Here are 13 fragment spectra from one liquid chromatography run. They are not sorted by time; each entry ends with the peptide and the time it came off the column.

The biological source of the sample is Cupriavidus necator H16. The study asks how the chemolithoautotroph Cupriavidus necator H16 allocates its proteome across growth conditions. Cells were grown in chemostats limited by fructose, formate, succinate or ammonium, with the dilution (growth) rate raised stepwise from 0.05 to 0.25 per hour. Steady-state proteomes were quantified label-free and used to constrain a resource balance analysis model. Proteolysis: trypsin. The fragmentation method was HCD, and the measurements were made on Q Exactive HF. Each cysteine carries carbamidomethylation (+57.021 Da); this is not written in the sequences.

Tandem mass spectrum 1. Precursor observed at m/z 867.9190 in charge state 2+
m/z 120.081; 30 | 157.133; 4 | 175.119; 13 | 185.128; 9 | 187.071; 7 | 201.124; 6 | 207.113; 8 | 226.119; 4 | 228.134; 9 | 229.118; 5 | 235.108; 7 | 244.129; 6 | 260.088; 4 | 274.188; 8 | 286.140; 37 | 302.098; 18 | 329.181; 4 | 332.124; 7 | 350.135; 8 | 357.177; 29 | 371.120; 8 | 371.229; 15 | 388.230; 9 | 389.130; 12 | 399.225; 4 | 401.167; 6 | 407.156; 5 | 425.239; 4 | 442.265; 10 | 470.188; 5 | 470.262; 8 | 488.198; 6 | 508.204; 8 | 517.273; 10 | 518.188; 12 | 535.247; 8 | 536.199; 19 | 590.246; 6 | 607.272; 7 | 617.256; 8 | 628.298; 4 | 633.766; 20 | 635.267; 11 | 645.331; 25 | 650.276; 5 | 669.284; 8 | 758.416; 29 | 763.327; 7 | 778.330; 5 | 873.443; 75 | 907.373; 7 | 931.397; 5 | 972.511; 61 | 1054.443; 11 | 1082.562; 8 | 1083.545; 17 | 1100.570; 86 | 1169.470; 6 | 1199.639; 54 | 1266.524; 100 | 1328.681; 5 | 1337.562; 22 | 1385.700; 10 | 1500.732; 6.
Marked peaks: [(175.119, "y1 +R"), (274.188, "y2 +V"), (388.230, "y3 +N"), (517.273, "y4 +E"), (645.331, "y5 +Q"), (758.416, "y6 +I"), (873.443, "y7 +D"), (972.511, "y8 +V"), (1100.570, "y9 +Q"), (1199.639, "y10 +V"), (1328.681, "y11 +E"), (1385.700, "y12 +G"), (1500.732, "y13 +D"), (235.108, "b2 +FS"), (350.135, "b3 +D"), (407.156, "b4 +G"), (536.199, "b5 +E"), (635.267, "b6 +V"), (763.327, "b7 +Q"), (1082.562, "y9-H2O"), (1083.545, "y9-NH3"), (332.124, "b3-H2O"), (518.188, "b5-H2O"), (617.256, "b6-H2O"), (207.113, "a2"), (508.204, "a5"), (607.272, "a6"), (187.071, "internal GE"), (201.124, "internal EV-CO"), (228.134, "internal VQ"), (229.118, "internal EV"), (260.088, "internal SDG"), (286.140, "internal GEV"), (302.098, "internal DGE"), (357.177, "internal EVQ"), (389.130, "internal SDGE"), (401.167, "internal DGEV"), (120.081, "imm(F)")]
Likeliest peptide: FSDGEVQVDIQENVR (99%)
Retention time: 40.4 min

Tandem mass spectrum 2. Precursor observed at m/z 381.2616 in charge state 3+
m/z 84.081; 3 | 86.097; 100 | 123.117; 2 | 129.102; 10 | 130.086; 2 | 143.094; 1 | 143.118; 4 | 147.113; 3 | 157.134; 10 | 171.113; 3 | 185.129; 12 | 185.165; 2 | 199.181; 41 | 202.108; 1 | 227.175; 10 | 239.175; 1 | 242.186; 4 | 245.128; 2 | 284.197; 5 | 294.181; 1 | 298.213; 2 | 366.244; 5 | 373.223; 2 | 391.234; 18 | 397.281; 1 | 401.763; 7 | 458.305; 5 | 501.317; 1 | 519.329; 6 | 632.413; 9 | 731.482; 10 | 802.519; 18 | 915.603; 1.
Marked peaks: [(147.113, "y1 +K"), (294.181, "y2 +F"), (391.234, "y3 +P"), (519.329, "y4 +K"), (632.413, "y5 +I"), (731.482, "y6 +V"), (366.244, "y6++"), (802.519, "y7 +A"), (401.763, "y7++"), (915.603, "y8 +I"), (458.305, "y8++"), (227.175, "b2 +LI"), (129.102, "y1-H2O"), (130.086, "y1-NH3"), (373.223, "y3-H2O"), (501.317, "y4-H2O"), (199.181, "a2"), (143.118, "internal AV-CO"), (157.134, "internal IA-CO"), (171.113, "internal AV"), (185.129, "internal IA"), (242.186, "internal IK"), (245.128, "internal PF"), (284.197, "internal IAV"), (298.213, "internal IIA"), (397.281, "internal IIAV"), (84.081, "imm(K-NH3)"), (86.097, "imm(L/I)")]
Likeliest peptide: LIIAVIKPFK (99%)
Retention time: 45.5 min

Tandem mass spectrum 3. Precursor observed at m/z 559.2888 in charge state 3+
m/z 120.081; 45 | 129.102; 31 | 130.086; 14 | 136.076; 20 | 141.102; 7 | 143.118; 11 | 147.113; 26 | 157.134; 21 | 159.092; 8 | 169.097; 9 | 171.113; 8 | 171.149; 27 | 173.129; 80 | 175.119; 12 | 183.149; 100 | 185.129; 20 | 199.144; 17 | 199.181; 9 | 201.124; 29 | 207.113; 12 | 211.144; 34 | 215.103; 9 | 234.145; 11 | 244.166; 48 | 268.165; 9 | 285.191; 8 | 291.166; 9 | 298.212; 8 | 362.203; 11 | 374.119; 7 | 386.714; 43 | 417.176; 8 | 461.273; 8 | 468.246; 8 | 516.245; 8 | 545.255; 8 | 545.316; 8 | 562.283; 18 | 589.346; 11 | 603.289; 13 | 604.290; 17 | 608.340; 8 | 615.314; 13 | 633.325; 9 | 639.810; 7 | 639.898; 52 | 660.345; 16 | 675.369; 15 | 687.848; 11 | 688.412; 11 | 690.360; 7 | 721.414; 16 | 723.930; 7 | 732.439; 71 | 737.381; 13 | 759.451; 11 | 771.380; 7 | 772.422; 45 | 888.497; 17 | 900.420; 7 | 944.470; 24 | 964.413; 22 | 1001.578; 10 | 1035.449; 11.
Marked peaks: [(147.113, "y1 +K"), (234.145, "y2 +S"), (562.283, "y5 +QEA"), (675.369, "y6 +L"), (772.422, "y7 +P"), (386.714, "y7++"), (944.470, "y9 +GD"), (199.144, "b2 +VV"), (633.325, "b6"), (129.102, "y1-H2O"), (130.086, "y1-NH3"), (545.255, "y5-NH3"), (615.314, "b6-H2O"), (171.149, "a2"), (468.246, "internal PLQE"), (120.081, "imm(F)")]
Likeliest peptide: VVEGFTVGDPLQEASK (99%)
Probable co-eluting peptide: TVVDEELEAVWAGKK, charge 3, m/z 558.63; its peaks: b2 201.124, y5 589.346, y6 688.412, y7 759.451, y8 888.497, y9 1001.578
Retention time: 46.8 min

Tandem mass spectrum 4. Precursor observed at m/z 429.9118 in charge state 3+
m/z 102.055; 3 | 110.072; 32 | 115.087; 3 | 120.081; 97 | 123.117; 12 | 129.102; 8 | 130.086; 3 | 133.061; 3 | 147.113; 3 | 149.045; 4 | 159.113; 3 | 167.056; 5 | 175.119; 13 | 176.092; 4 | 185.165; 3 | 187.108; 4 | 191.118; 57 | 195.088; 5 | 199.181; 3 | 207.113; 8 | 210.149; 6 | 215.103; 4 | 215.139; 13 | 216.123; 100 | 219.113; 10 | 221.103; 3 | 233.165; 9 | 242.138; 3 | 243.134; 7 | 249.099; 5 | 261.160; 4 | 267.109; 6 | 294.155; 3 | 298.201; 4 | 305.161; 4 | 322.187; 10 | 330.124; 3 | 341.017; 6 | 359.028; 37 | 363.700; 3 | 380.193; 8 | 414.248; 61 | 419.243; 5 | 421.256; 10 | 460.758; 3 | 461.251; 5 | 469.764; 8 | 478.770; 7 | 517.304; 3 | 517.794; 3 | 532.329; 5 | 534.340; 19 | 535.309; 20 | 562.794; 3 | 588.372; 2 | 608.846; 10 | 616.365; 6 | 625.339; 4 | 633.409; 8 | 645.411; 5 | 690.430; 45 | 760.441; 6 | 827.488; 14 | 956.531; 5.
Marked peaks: [(175.119, "y1 +R"), (322.187, "y2 +F"), (421.256, "y3 +V"), (534.340, "y4 +L"), (633.409, "y5 +V"), (690.430, "y6 +G"), (827.488, "y7 +H"), (414.248, "y7++"), (956.531, "y8 +E"), (478.770, "y8++"), (535.309, "y9++ +L"), (608.846, "y10++ +F"), (219.113, "b2 +AF"), (305.161, "y2-NH3"), (469.764, "y8-H2O++"), (191.118, "a2"), (195.088, "internal HG"), (215.139, "internal LE-CO"), (233.165, "internal FL-CO"), (243.134, "internal LE"), (249.099, "internal EH-H2O"), (261.160, "internal FL"), (267.109, "internal EH"), (294.155, "internal HGV"), (380.193, "internal LEH"), (102.055, "imm(E)"), (110.072, "imm(H)"), (120.081, "imm(F)")]
Likeliest peptide: AFLEHGVLVFR (99%)
Retention time: 44.5 min

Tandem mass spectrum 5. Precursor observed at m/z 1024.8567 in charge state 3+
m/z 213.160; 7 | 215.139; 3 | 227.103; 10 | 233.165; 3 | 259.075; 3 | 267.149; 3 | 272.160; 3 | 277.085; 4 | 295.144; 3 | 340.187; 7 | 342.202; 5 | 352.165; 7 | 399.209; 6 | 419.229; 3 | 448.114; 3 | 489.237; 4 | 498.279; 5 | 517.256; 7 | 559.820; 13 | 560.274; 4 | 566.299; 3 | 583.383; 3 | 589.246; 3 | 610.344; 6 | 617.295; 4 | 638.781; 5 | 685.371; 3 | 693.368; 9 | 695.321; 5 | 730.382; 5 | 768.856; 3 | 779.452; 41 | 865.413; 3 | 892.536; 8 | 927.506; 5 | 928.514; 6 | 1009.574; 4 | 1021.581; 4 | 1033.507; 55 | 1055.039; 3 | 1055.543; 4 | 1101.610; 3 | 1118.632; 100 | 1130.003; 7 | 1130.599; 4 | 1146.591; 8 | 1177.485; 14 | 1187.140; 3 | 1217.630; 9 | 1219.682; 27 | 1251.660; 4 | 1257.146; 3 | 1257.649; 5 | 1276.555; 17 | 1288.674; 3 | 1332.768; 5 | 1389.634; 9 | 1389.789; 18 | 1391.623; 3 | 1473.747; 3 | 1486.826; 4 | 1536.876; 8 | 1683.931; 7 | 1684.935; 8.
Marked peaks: [(399.209, "y3 +SHR"), (498.279, "y4 +V"), (779.452, "y7 +PAI"), (892.536, "y8 +L"), (1021.581, "y9 +E"), (1118.632, "y10 +P"), (559.820, "y10++"), (1219.682, "y11 +T"), (610.344, "y11++"), (1332.768, "y12 +L"), (1389.789, "y13 +G"), (1683.931, "y15 +FF"), (1257.146, "y23++"), (213.160, "b2 +LV"), (342.202, "b3 +E"), (489.237, "b4 +M(+15.99)"), (560.274, "b5 +A"), (617.295, "b6 +G"), (730.382, "b7 +L"), (1177.485, "b11"), (1276.555, "b12 +V"), (1389.634, "b13 +I"), (1101.610, "y10-NH3"), (215.139, "internal LT"), (227.103, "internal PE"), (259.075, "internal EM(+15.99)-H2O"), (267.149, "internal FF-CO"), (272.160, "internal GLT"), (277.085, "internal EM(+15.99)"), (295.144, "internal FF"), (340.187, "internal PEL"), (352.165, "internal FFG"), (419.229, "internal FGLT"), (448.114, "internal CDGD"), (1257.649, "y23++ M+1"), (1684.935, "y15 M+1")]
Likeliest peptide: LVEM(+15.99)AGLCDGDVIFFGLTPELPAIVSHR (99%)
Retention time: 68.2 min

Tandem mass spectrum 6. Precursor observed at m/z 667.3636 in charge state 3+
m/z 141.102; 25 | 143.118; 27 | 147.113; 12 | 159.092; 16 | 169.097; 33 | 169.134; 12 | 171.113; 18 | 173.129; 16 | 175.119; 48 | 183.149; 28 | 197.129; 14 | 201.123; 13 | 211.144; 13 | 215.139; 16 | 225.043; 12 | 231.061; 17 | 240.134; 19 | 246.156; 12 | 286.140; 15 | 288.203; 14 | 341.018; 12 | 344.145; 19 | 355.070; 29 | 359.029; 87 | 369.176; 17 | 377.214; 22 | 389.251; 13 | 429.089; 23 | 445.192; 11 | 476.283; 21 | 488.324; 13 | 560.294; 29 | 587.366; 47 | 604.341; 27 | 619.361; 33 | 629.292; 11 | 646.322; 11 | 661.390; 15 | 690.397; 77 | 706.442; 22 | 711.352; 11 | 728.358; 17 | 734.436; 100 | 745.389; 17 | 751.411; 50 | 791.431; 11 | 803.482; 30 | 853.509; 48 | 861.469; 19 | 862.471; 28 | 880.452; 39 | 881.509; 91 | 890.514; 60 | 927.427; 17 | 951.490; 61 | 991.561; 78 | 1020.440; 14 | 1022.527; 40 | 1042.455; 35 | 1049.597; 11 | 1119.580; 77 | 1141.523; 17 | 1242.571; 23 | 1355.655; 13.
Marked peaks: [(175.119, "y1 +R"), (377.214, "y3 +TT"), (476.283, "y4 +V"), (604.341, "y5 +Q"), (751.411, "y6 +F"), (880.452, "y7 +E"), (951.490, "y8 +A"), (1022.527, "y9 +A"), (1119.580, "y10 +P"), (560.294, "y10++"), (587.366, "b5"), (734.436, "b6 +F"), (881.509, "b7 +F"), (1049.597, "b9 +PA"), (706.442, "a6"), (853.509, "a7"), (240.134, "internal PAA"), (369.176, "internal PAAE")]
Likeliest peptide: RFLAVFFPAAEFQVTTR (99%)
Retention time: 58.9 min

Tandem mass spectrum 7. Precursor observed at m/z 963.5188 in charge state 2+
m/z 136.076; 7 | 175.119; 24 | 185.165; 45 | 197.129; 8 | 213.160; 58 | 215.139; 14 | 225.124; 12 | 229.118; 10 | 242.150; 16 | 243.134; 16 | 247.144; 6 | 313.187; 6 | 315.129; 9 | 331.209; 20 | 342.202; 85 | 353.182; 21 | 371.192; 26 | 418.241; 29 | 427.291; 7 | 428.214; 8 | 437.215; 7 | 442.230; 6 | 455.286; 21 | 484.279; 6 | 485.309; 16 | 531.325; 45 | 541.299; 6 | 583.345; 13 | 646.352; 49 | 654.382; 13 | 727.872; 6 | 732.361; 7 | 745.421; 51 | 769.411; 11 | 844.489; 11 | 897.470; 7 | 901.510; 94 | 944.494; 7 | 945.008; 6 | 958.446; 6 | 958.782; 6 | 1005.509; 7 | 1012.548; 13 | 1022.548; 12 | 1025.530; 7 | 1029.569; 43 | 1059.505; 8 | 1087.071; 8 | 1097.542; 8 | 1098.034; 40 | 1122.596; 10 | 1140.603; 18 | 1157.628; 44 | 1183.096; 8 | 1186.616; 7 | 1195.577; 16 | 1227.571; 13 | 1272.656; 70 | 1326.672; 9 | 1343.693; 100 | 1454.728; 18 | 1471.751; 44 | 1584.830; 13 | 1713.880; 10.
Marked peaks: [(175.119, "y1 +R"), (331.209, "y3 +GV"), (418.241, "y4 +S"), (531.325, "y5 +L"), (646.352, "y6 +D"), (745.421, "y7 +V"), (844.489, "y8 +V"), (901.510, "y9 +G"), (1029.569, "y10 +Q"), (1157.628, "y11 +Q"), (1272.656, "y12 +D"), (1343.693, "y13 +A"), (1471.751, "y14 +Q"), (1584.830, "y15 +L"), (1713.880, "y16 +E"), (213.160, "b2 +LV"), (342.202, "b3 +E"), (455.286, "b4 +L"), (583.345, "b5 +Q"), (654.382, "b6 +A"), (769.411, "b7 +D"), (897.470, "b8 +Q"), (1025.530, "b9 +Q"), (1012.548, "y10-NH3"), (1140.603, "y11-NH3"), (1326.672, "y13-NH3"), (1454.728, "y14-NH3"), (727.872, "y14-NH3++"), (185.165, "a2"), (427.291, "a4"), (215.139, "internal EL-CO"), (225.124, "internal EL-H2O"), (229.118, "internal VE"), (242.150, "internal LQ"), (243.134, "internal EL"), (313.187, "internal LQA"), (315.129, "internal QAD"), (353.182, "internal ELQ-H2O"), (371.192, "internal ELQ"), (428.214, "internal LQAD"), (442.230, "internal ELQA")]
Likeliest peptide: LVELQADQQGVVDLSGVR (99%)
Retention time: 47.8 min

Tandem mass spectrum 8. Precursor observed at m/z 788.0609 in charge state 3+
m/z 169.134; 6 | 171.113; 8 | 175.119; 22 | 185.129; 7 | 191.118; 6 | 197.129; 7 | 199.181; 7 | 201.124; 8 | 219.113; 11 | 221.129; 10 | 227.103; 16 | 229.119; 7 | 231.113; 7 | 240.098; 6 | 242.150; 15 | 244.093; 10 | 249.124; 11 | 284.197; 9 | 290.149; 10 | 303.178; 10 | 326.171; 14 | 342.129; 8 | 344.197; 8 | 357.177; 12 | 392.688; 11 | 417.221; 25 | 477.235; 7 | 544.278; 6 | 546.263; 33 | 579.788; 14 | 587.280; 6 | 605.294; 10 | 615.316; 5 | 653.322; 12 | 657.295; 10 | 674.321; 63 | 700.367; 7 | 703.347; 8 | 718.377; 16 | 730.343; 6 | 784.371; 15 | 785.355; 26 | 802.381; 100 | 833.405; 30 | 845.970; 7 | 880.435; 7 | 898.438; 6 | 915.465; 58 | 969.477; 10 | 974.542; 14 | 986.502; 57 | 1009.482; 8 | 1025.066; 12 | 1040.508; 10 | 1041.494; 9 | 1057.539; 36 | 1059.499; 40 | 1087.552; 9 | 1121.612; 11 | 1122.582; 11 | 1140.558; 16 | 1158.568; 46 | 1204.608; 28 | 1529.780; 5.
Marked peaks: [(175.119, "y1 +R"), (303.178, "y2 +Q"), (417.221, "y3 +N"), (546.263, "y4 +E"), (674.321, "y5 +Q"), (802.381, "y6 +Q"), (915.465, "y7 +I"), (986.502, "y8 +A"), (1057.539, "y9 +A"), (1204.608, "y10 +F"), (1529.780, "y13 +PEV"), (249.124, "b2 +FT"), (477.235, "b4 +ID"), (605.294, "b5 +Q"), (718.377, "b6 +I"), (833.405, "b7 +D"), (1059.499, "b9 +PE"), (1158.568, "b10 +V"), (657.295, "y5-NH3"), (784.371, "y6-H2O"), (785.355, "y6-NH3"), (392.688, "y6-H2O++"), (898.438, "y7-NH3"), (969.477, "y8-NH3"), (1040.508, "y9-NH3"), (231.113, "b2-H2O"), (344.197, "b3-H2O"), (587.280, "b5-H2O"), (700.367, "b6-H2O"), (1041.494, "b9-H2O"), (1140.558, "b10-H2O"), (221.129, "a2"), (185.129, "internal AI"), (191.118, "internal FA-CO"), (201.124, "internal ID-CO"), (219.113, "internal FA"), (227.103, "internal PE"), (229.119, "internal ID"), (242.150, "internal QI"), (244.093, "internal DQ"), (290.149, "internal FAA"), (326.171, "internal IDP"), (342.129, "internal DPE"), (357.177, "internal IDQ"), (544.278, "internal PEVFA"), (615.316, "internal PEVFAA")]
Likeliest peptide: FTIDQIDPEVFAAIQQENQR (99%)
Retention time: 62.4 min

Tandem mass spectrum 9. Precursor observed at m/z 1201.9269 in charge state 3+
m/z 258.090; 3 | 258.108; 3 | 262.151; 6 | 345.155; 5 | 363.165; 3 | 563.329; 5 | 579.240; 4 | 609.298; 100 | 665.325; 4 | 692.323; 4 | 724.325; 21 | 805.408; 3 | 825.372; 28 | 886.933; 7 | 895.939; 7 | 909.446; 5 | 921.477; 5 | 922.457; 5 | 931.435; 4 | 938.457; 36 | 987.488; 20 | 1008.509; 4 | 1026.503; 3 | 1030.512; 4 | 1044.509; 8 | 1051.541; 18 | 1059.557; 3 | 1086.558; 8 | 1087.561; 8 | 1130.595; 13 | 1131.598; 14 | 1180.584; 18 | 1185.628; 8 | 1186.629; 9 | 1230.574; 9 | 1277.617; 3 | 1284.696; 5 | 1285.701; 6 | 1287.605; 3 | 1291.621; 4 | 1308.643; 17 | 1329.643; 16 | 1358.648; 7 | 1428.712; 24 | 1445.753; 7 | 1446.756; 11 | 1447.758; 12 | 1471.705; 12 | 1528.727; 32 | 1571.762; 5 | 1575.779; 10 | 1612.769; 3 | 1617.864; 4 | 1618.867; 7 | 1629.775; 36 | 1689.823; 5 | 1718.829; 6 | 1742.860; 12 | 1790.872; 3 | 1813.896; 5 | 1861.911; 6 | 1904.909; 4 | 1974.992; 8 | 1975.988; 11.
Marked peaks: [(262.151, "y2 +SR"), (609.298, "y5 +PSY"), (724.325, "y6 +D"), (825.372, "y7 +T"), (938.457, "y8 +L"), (1051.541, "y9 +I"), (1180.584, "y10 +E"), (1308.643, "y11 +Q"), (1471.705, "y12 +Y"), (1528.727, "y13 +G"), (1629.775, "y14 +T"), (1742.860, "y15 +I"), (1813.896, "y16 +A"), (931.435, "b10"), (1044.509, "b11 +I"), (1230.574, "b13 +GE"), (1329.643, "b14 +V"), (665.325, "b14++"), (1428.712, "b15 +V"), (1575.779, "b16 +F"), (1689.823, "b17 +N"), (1790.872, "b18 +T"), (895.939, "b18++"), (1861.911, "b19 +A"), (1974.992, "b20 +I"), (1291.621, "y11-NH3"), (1026.503, "b11-H2O"), (886.933, "b18-H2O++"), (922.457, "b19-H2O++"), (258.108, "internal QE"), (345.155, "internal FNT-H2O"), (363.165, "internal FNT"), (1975.988, "b20 M+1")]
Likeliest peptide: GYSIGASGHTIGEVVFNTAITGYQEILTDPSYSR (99%)
Retention time: 66.8 min

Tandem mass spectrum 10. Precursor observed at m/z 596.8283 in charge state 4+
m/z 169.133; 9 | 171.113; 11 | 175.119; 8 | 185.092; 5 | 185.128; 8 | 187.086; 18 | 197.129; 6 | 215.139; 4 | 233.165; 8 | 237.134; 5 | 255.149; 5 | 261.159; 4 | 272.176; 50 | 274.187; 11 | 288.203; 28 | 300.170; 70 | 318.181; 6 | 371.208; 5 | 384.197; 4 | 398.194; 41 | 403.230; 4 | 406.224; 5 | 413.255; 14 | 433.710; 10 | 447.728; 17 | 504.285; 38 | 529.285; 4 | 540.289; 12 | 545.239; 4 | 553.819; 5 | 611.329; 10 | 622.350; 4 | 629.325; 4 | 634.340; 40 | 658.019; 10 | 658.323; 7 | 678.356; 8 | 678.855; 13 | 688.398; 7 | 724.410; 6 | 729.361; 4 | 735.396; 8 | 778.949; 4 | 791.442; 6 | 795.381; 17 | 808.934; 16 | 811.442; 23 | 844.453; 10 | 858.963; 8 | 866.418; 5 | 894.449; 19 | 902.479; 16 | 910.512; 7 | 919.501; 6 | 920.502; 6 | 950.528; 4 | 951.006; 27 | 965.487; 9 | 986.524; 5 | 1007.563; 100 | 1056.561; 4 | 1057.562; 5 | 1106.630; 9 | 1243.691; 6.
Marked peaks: [(175.119, "y1 +R"), (274.187, "y2 +V"), (403.230, "y3 +E"), (540.289, "y4 +H"), (611.329, "y5 +A"), (724.410, "y6 +L"), (811.442, "y7 +S"), (406.224, "y7++"), (910.512, "y8 +V"), (1007.563, "y9 +P"), (504.285, "y9++"), (1106.630, "y10 +V"), (553.819, "y10++"), (1243.691, "y11 +H"), (622.350, "y11++"), (778.949, "y14++ +SLL"), (858.963, "y15++ +C"), (902.479, "y16++ +S"), (951.006, "y17++ +P"), (634.340, "y17+++"), (986.524, "y18++ +A"), (658.019, "y18+++"), (300.170, "b2 +LW"), (413.255, "b3 +L"), (272.176, "a2"), (169.133, "internal VP-CO"), (185.092, "internal PS"), (185.128, "internal LA"), (197.129, "internal VP"), (237.134, "internal HV"), (371.208, "internal WLA"), (545.239, "internal PSCSL"), (658.323, "internal PSCSLL")]
Likeliest peptide: LWLAPSCSLLHVPVSLAHEVR (99%)
Probable co-eluting peptide: VAFLVEAHQAGIFDIR, charge 3, m/z 595.99; its peaks: b2 171.113, y2 288.203, b3 318.181, y7 791.442, y8 919.501, y9 1056.561
Retention time: 53.2 min

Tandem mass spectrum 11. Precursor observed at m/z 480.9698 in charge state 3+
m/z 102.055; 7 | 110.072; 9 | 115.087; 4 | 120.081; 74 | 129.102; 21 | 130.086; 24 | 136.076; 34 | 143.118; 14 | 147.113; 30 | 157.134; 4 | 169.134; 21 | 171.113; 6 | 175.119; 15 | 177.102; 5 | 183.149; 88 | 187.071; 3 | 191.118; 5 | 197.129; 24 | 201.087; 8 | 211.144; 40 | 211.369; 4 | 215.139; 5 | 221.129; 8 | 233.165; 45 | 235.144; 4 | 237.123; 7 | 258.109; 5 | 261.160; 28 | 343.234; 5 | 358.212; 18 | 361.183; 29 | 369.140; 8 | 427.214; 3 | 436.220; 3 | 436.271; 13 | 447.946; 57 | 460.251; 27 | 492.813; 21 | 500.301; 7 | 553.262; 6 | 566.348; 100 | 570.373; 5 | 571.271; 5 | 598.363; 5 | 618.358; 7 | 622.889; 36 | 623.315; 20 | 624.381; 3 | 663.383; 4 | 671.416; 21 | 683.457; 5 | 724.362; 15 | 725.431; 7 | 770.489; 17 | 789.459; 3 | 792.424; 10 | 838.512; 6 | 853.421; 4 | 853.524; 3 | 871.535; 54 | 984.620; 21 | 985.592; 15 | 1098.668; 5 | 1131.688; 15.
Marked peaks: [(147.113, "y1 +K"), (343.234, "y3 +PV"), (683.457, "y6 +LRA"), (770.489, "y7 +S"), (436.271, "y8++ +T"), (984.620, "y9 +I"), (492.813, "y9++"), (1131.688, "y10 +F"), (566.348, "y10++"), (622.889, "y11++ +I"), (447.946, "y12+++ +P"), (197.129, "b2 +VP"), (671.416, "b6"), (871.535, "b8 +SL"), (1098.668, "b10 +RA"), (598.363, "b11++ +P"), (129.102, "y1-H2O"), (130.086, "y1-NH3"), (853.524, "b8-H2O"), (169.134, "a2"), (183.149, "internal PI-CO"), (211.144, "internal PI"), (215.139, "internal IT"), (233.165, "internal IF-CO"), (261.160, "internal IF"), (358.212, "internal PIF"), (120.081, "imm(F)")]
Likeliest peptide: VPIFITSLRAPVK (99%)
Retention time: 45.6 min

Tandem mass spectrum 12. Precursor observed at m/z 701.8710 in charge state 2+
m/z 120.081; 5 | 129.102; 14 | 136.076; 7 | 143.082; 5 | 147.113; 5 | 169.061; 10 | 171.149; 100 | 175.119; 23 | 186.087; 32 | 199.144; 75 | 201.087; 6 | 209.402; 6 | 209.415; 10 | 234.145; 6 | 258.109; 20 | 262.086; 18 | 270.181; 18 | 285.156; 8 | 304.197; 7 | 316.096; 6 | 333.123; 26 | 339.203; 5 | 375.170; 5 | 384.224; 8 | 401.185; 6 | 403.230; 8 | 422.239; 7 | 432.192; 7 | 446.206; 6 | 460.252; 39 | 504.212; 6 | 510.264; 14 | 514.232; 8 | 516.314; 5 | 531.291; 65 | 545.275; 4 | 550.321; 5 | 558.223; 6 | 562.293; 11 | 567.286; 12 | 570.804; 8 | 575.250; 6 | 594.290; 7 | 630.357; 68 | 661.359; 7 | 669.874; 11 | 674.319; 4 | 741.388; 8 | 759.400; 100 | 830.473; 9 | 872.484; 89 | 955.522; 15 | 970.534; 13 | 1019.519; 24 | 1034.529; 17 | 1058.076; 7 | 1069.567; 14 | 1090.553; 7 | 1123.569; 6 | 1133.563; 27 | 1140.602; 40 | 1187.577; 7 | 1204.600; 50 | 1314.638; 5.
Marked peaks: [(175.119, "y1 +R"), (403.230, "y3 +VE"), (460.252, "y4 +G"), (531.291, "y5 +A"), (630.357, "y6 +V"), (759.400, "y7 +E"), (872.484, "y8 +L"), (1019.519, "y9 +M(+15.99)"), (510.264, "y9++"), (1133.563, "y10 +N"), (567.286, "y10++"), (1204.600, "y11 +A"), (199.144, "b2 +VV"), (270.181, "b3 +A"), (384.224, "b4 +N"), (741.388, "y7-H2O"), (955.522, "y9-CH4SO"), (1069.567, "y10-CH4SO"), (1140.602, "y11-CH4SO"), (1187.577, "y11-NH3"), (594.290, "y11-NH3++"), (514.232, "b5-NH3"), (171.149, "a2"), (669.874, "precursor-CH4SO++"), (186.087, "internal AN"), (262.086, "internal NM(+15.99)"), (285.156, "internal VAN"), (333.123, "internal ANM(+15.99)"), (375.170, "internal NM(+15.99)L"), (432.192, "internal VANM(+15.99)"), (446.206, "internal ANM(+15.99)L"), (504.212, "internal NM(+15.99)LE")]
Likeliest peptide: VVANM(+15.99)LEVAGVER (99%)
Probable co-eluting peptide: AADLGM(+15.99)NTVLVER, charge 2, m/z 702.86; its peaks: b2 143.082, b3 258.109, y4 516.314, b6 575.250, y7 830.473, y9 1034.529
Retention time: 34.9 min

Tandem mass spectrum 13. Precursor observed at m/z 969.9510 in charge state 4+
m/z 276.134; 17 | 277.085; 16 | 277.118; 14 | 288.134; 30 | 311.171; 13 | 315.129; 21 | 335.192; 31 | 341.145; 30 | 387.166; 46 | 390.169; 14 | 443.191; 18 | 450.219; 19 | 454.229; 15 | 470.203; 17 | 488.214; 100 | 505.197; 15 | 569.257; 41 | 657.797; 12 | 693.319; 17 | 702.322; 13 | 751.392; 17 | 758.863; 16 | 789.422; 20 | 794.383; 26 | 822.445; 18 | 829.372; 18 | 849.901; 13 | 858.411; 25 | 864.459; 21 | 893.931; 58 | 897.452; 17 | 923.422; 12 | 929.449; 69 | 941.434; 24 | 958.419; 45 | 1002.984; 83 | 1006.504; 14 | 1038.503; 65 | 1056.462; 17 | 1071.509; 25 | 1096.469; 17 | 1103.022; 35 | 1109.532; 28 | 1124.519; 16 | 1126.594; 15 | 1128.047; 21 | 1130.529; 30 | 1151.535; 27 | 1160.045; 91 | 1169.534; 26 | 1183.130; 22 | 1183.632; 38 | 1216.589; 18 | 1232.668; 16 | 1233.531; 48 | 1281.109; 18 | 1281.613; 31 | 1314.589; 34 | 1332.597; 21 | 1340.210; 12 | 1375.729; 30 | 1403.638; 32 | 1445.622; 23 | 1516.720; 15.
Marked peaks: [(335.192, "y3 +TSK"), (450.219, "y4 +D"), (693.319, "y6 +GW"), (1096.469, "y9 +QQM(+15.99)"), (1233.531, "y10 +H"), (1332.597, "y11 +V"), (1403.638, "y12 +A"), (702.322, "y12++"), (1516.720, "y13 +L"), (758.863, "y13++"), (794.383, "y14++ +A"), (858.411, "y15++ +Q"), (893.931, "y16++ +A"), (929.449, "y17++ +A"), (1002.984, "y18++ +F"), (1038.503, "y19++ +A"), (1103.022, "y20++ +E"), (1160.045, "y21++ +N"), (1216.589, "y22++ +I"), (1281.109, "y23++ +E"), (1130.529, "y30+++"), (387.166, "b3 +AEW"), (488.214, "b4 +T"), (941.434, "b8"), (1056.462, "b9 +D"), (1445.622, "b12 +LM(+15.99)E"), (1169.534, "y10-CH4SO"), (1314.589, "y11-H2O"), (657.797, "y11-H2O++"), (849.901, "y15-NH3++"), (897.452, "y17-CH4SO++"), (1006.504, "y19-CH4SO++"), (1128.047, "y21-CH4SO++"), (470.203, "b4-H2O"), (923.422, "b8-H2O"), (1151.535, "b10-H2O"), (277.085, "internal M(+15.99)E"), (288.134, "internal WT"), (315.129, "internal NEA"), (341.145, "internal PQD"), (390.169, "internal LM(+15.99)E"), (454.229, "internal PQDL"), (505.197, "internal DLM(+15.99)E"), (569.257, "internal PQDLD"), (1281.613, "y23++ M+1")]
Likeliest peptide: AEWTPQDLDLM(+15.99)EINEAFAAQALAVHQQM(+15.99)GWDTSK (99%)
Retention time: 63.9 min